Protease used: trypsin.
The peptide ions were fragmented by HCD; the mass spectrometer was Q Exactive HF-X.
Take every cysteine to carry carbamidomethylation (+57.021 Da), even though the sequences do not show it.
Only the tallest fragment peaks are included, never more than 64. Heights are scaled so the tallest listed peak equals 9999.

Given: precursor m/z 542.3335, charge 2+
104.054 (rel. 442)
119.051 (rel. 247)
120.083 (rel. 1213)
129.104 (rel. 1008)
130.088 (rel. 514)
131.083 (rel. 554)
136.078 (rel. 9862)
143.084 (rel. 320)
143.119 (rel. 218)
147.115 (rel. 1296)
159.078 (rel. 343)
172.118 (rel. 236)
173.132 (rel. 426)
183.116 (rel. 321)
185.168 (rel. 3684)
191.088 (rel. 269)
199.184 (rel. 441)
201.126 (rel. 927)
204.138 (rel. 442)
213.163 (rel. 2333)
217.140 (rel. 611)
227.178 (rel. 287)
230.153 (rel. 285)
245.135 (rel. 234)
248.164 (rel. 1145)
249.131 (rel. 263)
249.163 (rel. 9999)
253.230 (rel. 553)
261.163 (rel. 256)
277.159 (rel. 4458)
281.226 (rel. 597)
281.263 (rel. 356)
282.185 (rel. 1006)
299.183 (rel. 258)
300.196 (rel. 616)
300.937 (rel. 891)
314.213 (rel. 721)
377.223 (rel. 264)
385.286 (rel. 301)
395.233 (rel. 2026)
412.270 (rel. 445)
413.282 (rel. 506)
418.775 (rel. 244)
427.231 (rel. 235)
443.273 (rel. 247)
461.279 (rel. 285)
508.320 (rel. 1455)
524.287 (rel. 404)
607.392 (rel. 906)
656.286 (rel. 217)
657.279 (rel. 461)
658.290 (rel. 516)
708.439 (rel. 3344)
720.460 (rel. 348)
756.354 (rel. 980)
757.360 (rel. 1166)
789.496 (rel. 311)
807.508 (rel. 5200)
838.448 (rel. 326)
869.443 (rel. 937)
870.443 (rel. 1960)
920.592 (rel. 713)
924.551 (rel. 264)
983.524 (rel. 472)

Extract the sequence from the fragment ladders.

A precursor at m/z 542.3335 with charge 2+ means a neutral mass of 1082.652 Da.

y series read C-terminus first; origin at water plus a proton (19.018):
y1 147.115: +128.097 = K
y2 248.164: +101.049 = T
y3 395.233: +147.069 = F
y4 508.320: +113.087 = L/I
y5 607.392: +99.072 = V
y6 708.439: +101.047 = T
y7 807.508: +99.069 = V
y8 920.592: +113.084 = L/I
Subtracting the last y ion from MH+: 163.07 = Y

The matching sequence is YLVTVIFTK, which has a calculated mass of 1082.638 Da. The ladders do not distinguish L from I.

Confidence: firm, 99%
Annotated peaks:
- 120.083: Imm-F
- 129.104: y1-H2O
- 130.088: y1-NH3
- 136.078: Imm-Y
- 147.115: y1
- 173.132: VT-CO internal
- 183.116: VT-H2O internal
- 185.168: LV-CO internal
- 201.126: VT internal
- 213.163: LV internal
- 230.153: y2-H2O
- 248.164: y2
- 249.163: a2
- 261.163: IF internal
- 277.159: b2
- 282.185: VTV-H2O internal
- 300.196: VTV internal
- 314.213: LVT internal
- 377.223: y3-H2O
- 395.233: y3
- 413.282: LVTV internal
- 461.279: TVIF internal
- 508.320: y4
- 607.392: y5
- 708.439: y6
- 789.496: y7-H2O
- 807.508: y7
- 920.592: y8